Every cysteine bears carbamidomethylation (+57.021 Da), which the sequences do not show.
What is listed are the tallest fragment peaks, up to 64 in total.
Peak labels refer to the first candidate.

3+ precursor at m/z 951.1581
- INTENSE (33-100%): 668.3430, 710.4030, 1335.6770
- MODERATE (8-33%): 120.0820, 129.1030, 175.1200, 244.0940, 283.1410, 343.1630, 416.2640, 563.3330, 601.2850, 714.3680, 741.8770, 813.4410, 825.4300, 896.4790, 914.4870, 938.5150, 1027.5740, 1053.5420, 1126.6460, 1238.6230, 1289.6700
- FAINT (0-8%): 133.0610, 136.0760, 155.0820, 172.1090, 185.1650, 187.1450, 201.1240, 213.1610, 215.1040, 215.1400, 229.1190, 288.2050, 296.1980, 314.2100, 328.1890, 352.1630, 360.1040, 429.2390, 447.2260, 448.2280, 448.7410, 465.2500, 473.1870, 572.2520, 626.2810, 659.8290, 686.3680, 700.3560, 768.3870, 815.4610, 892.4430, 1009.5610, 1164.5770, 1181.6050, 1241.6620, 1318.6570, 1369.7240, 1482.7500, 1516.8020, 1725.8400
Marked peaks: 175.1200 = y1 +R, 288.2050 = y2 +L, 416.2640 = y4 +GA, 563.3330 = y5 +F, 710.4030 = y6 +F, 825.4300 = y7 +D, 938.5150 = y8 +I, 1053.5420 = y9 +S(+27.99), 1181.6050 = y10 +Q, 1238.6230 = y11 +G, 1335.6770 = y12 +P, 668.3430 = y12^2+, 1482.7500 = y13 +F, 741.8770 = y13^2+, 1725.8400 = y15 +DQ, 601.2850 = b5, 714.3680 = b6 +I, 813.4410 = b7 +V, 914.4870 = b8 +T, 1027.5740 = b9 +L, 1126.6460 = b10 +V, 1241.6620 = b11 +D, 1369.7240 = b12 +Q, 1516.8020 = b13 +F, 1164.5770 = y10-NH3, 1318.6570 = y12-NH3, 659.8290 = y12-NH3^2+, 896.4790 = b8-H2O, 448.7410 = b8-H2O^2+, 1009.5610 = b9-H2O, 155.0820 = int PG, 185.1650 = int IV-CO, 187.1450 = int TL-CO, 201.1240 = int VT, 213.1610 = int IV, 215.1040 = int VD, 215.1400 = int TL, 229.1190 = int DI, 244.0940 = int DQ, 283.1410 = int PGQ, 296.1980 = int IVT-H2O, 314.2100 = int IVT, 328.1890 = int DIV, 343.1630 = int VDQ, 360.1040 = int DED, 429.2390 = int DIVT, 473.1870 = int DEDI, 626.2810 = int PGQS(+27.99)ID, 120.0820 = imm(F)
ID: IKDEDIVTLVDQFPGQS(+27.99)IDFFGALR
Probability correct: 0.90
Formula: C130H199N31O41
Error: +3.0 ppm
Explained intensity: 87%
Backbone bonds with an ion: 19 of 24
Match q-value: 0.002
Measured neutral mass: 2850.452 Da
Residues the ladder does not order: I1-D5, G22-A23

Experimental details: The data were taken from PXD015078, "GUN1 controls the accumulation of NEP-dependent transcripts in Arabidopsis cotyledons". The specimen is from Arabidopsis thaliana. Experimental condition: strain: Col-0; genotype: wild type; material: seedlings (cotyledons); treatment: none (no lincomycin); time: 6 days after sowing; extract: soluble protein fraction. The proteins had been digested by trypsin. Mass spectrometer: Q Exactive.